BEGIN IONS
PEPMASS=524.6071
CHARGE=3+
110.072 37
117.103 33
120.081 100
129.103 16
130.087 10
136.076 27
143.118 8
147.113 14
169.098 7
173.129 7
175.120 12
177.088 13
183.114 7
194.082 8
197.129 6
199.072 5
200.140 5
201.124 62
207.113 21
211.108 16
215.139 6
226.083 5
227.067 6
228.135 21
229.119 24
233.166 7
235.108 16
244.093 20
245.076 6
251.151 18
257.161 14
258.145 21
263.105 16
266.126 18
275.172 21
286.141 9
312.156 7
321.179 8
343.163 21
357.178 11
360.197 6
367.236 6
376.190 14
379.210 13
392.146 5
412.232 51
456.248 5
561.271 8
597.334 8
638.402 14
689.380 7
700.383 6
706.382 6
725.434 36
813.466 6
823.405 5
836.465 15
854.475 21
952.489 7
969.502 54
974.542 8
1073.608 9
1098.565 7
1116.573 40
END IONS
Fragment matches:
m/z 110.072: H immonium
m/z 120.081: F immonium
m/z 129.103: y1-H2O
m/z 130.087: y1-NH3
m/z 147.113: y1
m/z 173.129: SI-CO internal
m/z 183.114: SI-H2O internal
m/z 200.140: a2
m/z 201.124: SI internal
m/z 211.108: b2-NH3
m/z 227.067: DE-H2O internal
m/z 228.135: b2
m/z 229.119: DL internal
m/z 235.108: FD-CO internal
m/z 244.093: QD internal
m/z 245.076: DE internal
m/z 251.151: LH internal
m/z 257.161: y2-H2O
m/z 258.145: y2-NH3
m/z 263.105: FD internal
m/z 266.126: HQ internal
m/z 275.172: y2
m/z 343.163: b3
m/z 357.178: QDL internal
m/z 376.190: DLF internal
m/z 379.210: LHQ internal
m/z 392.146: FDE internal
m/z 412.232: y3
m/z 456.248: b4
m/z 638.402: y5
m/z 725.434: y6
m/z 836.465: y7-H2O
m/z 854.475: y7
m/z 969.502: y8
m/z 1098.565: y9-H2O
m/z 1116.573: y9
Proposed peptide: VQDLFDESILHQK (99%)
Elemental formula: C70H110N18O23; Share of listed intensity explained: 75%; Organism: Streptomyces rimosus; Measured neutral mass: 1570.799 Da

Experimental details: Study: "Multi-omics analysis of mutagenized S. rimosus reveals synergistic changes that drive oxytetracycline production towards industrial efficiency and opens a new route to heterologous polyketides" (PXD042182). Material from Streptomyces rimosus subsp. rimosus was analysed. Sample conditions: material: cells. Digestion enzyme: trypsin. Measured on Q Exactive HF. Fragment m/z values are singly charged equivalents where a charge could be assigned, and as recorded otherwise.